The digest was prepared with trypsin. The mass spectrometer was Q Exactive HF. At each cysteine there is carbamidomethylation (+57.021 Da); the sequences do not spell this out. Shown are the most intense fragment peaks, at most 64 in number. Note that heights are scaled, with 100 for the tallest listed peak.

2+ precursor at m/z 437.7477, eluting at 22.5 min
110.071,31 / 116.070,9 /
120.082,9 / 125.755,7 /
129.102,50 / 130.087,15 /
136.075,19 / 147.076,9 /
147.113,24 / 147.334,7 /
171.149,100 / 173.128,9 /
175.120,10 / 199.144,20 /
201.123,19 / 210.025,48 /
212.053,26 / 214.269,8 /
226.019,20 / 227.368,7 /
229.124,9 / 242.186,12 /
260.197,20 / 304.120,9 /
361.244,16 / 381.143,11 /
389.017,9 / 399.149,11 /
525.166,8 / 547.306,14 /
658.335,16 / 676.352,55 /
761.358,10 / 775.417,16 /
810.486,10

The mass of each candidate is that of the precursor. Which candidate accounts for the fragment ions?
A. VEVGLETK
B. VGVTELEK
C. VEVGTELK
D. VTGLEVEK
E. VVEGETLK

Option: E; peptide: VVEGETLK.

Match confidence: very strong, 99%
Fragment matches: 147.113 = y1, 260.197 = y2, 361.244 = y3, 547.306 = y5, 676.352 = y6, 775.417 = y7, 199.144 = b2, 129.102 = y1-H2O, 130.087 = y1-NH3, 242.186 = y2-H2O, 658.335 = y6-H2O, 171.149 = a2